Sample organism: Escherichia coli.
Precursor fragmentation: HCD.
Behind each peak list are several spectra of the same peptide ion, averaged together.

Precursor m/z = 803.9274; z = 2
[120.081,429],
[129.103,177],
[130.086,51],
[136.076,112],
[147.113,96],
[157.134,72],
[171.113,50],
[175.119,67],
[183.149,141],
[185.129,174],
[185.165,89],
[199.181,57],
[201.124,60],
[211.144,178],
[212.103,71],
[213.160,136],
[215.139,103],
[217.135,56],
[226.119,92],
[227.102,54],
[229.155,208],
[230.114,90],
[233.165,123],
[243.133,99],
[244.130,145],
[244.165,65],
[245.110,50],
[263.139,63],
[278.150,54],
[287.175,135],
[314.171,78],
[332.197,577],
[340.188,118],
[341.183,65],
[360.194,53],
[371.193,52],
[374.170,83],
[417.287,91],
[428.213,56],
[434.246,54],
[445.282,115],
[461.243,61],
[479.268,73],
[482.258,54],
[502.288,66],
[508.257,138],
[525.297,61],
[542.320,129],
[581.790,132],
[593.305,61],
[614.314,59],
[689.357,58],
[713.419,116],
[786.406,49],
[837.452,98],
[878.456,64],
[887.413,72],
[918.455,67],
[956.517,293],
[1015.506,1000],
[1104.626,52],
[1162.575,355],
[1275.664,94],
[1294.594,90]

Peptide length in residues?
13 residues.

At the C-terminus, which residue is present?
It is lysine (K).

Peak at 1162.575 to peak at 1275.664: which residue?
Peak-to-peak difference 113.089; matches leucine or isoleucine (L/I), residue mass 113.084.

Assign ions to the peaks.
m/z 1015.506: y8
m/z 332.197: b3
m/z 120.081: immonium F
m/z 1162.575: y9
m/z 129.103: y1-H2O
m/z 185.129: b2
m/z 508.257: y8++
m/z 581.790: y9++
m/z 445.282: b4
m/z 147.113: y1
m/z 1275.664: y10
m/z 417.287: a4
m/z 479.268: int AFLF
m/z 157.134: a2
m/z 918.455: y7
m/z 130.086: y1-NH3

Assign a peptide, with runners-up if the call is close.
LAFLFPDEEERLK
ID confidence: 99%

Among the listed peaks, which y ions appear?
y1, y7, y8, y9 and y10.